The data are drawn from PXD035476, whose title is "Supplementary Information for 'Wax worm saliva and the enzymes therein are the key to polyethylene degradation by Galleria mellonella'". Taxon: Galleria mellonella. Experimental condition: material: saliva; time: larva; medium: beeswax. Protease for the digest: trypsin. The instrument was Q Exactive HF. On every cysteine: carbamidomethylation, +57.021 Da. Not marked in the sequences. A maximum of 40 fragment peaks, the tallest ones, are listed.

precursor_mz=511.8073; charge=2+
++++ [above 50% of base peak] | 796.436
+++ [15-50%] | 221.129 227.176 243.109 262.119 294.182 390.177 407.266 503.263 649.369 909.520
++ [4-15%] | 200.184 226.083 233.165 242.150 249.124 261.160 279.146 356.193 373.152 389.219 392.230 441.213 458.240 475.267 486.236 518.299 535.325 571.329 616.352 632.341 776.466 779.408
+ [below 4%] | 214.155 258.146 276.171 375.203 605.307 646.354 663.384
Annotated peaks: 214.155: int QL-CO, 227.176: b2, 233.165: int LF-CO, 242.150: int QL, 243.109: int NQ, 261.160: int LF, 262.119: int FN, 276.171: y2-H2O, 294.182: y2, 356.193: int NQL, 375.203: int LFN, 389.219: int QLF, 390.177: int FNQ, 407.266: y3, 503.263: int LFNQ, 518.299: y4-NH3, 535.325: y4, 616.352: b5, 632.341: y5-NH3, 649.369: y5, 779.408: y6-NH3, 796.436: y6, 909.520: y7
Possible sequences:
1. ILFNQLFK 99%
PTMs: none
Molecular formula: C51H79N11O11
Intensity explained: 80%
Cleavages seen: 6 of 7
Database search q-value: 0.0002
From protein: Apolipophorin isoform X1 (LOC113521068, A0A6J1X726)
Location: 1230-1237
Taxon: Galleria mellonella
Observed mass: 1021.600 Da